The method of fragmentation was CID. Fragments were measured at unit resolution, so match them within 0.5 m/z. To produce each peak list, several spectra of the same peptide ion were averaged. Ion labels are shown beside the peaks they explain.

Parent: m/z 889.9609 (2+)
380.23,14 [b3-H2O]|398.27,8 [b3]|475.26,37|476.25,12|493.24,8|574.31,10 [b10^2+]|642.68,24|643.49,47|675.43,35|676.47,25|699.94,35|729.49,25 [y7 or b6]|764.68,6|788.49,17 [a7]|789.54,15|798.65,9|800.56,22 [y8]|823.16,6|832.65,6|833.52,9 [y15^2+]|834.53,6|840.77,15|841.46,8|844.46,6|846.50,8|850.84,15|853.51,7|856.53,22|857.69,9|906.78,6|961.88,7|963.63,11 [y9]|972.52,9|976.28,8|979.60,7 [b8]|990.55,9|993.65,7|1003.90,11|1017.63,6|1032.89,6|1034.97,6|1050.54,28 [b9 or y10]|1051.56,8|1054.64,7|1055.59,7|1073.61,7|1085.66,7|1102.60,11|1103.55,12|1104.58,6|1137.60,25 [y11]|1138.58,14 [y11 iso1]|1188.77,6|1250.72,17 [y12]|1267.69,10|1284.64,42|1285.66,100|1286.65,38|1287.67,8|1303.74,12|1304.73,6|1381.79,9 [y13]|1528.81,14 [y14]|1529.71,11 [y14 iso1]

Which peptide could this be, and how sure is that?
IHFMLSSYAPVVSAEK, probability 99%

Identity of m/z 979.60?
The peak at m/z 979.60 is assigned to b8, which represents the first 8 residues (IHFMLSSY), charge 1+.